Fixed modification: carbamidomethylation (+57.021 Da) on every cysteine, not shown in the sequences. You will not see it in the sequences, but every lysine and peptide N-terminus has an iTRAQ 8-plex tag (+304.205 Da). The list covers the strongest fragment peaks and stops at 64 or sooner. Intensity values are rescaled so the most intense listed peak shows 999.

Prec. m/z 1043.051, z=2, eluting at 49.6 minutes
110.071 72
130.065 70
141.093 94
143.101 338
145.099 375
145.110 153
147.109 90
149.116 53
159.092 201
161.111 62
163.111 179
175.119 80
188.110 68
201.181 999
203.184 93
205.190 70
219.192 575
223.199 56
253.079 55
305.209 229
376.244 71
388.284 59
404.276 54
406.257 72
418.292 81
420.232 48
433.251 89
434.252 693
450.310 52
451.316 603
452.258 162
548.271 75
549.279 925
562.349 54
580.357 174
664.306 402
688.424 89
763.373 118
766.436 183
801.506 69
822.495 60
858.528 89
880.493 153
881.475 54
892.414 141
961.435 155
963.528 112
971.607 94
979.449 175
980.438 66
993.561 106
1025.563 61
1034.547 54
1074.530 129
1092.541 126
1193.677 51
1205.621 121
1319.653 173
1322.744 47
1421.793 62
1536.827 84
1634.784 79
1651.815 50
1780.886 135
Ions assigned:
| m/z | ion |
|---|---|
| 159.09 | immonium W |
| 305.21 | tag ion |
| 406.26 | a1 |
| 434.25 | b1 |
| 451.32 | y1 |
| 549.28 | b2 |
| 562.35 | y2-H2O |
| 580.36 | y2 |
| 664.31 | b3 |
| 763.37 | b4 |
| 766.44 | y3 |
| 892.41 | b5 |
| 961.44 | b6-H2O |
| 979.45 | b6 |
| 993.56 | y5 |
| 1034.55 | prec-NH3++ |
| 1074.53 | b7-H2O |
| 1092.54 | b7 |
| 1193.68 | y7 |
| 1205.62 | b8 |
| 1319.65 | b9 |
| 1421.79 | y9 |
| 1536.83 | y10 |
| 1634.78 | b11 |
Sequences that fit:
  EN(+0.98)DVESILNWEK, secure, 99%
Modified residues: deamidation on N2 | Elemental formula: C78[13C]14H145N21[15N]2O31 | Explained intensity: 49% | Bonds covered: 11 of 11 | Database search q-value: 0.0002 | Protein: Iron regulatory protein 1-like protein (C7M84_013304, A0A423SWK1) | Location: 61-72 | Observed mass: 2084.087 Da | Residues the ladder does not order: none

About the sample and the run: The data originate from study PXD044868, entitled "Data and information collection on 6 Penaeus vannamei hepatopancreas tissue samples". Species sampled: Penaeus vannamei. Recorded for this sample: material: hepatopancreas; treatment: white spot syndrome virus infection; time: 12 h post infection. For digestion, trypsin was used. Source instrument: Q Exactive HF.